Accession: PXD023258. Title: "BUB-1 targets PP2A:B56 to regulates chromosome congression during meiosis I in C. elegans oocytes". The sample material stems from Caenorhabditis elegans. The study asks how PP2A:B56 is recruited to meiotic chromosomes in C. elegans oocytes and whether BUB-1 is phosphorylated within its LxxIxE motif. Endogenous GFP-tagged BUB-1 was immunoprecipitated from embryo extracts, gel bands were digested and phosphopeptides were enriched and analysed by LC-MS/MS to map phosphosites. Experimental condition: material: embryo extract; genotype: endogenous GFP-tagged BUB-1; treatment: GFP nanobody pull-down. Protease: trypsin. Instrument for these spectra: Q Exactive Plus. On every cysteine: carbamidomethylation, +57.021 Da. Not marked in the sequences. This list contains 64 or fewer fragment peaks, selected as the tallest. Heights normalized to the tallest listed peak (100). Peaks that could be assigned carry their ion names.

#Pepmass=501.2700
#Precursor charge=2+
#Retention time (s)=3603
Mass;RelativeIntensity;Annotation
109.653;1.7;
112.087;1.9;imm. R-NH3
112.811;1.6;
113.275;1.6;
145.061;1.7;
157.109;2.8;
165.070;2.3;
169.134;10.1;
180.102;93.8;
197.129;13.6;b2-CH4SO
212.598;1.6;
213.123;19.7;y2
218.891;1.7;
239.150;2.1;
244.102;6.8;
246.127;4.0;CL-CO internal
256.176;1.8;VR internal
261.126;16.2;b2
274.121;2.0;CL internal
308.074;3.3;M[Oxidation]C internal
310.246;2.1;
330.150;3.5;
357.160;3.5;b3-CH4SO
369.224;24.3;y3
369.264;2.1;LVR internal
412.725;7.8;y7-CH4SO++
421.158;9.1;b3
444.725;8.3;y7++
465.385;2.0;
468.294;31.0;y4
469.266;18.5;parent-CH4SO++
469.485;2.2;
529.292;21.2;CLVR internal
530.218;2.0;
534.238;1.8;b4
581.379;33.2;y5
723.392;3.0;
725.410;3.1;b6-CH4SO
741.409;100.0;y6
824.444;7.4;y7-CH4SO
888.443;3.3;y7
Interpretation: LM[Oxidation]CLVRPP
How sure: 0.99
Not ruled out: none
Mods: oxidation on M2 | Molecular formula: C43H76N12O11S2 | Mass error: +5.6 ppm | Share of listed intensity explained: 70% | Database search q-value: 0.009 | Source protein: Mitotic checkpoint serine/threonine-protein kinase bub-1 (bub-1, Q21776) | Location: 657-664 | Peptide ends: one end was not made by the enzyme | Residues whose order the peaks leave open: none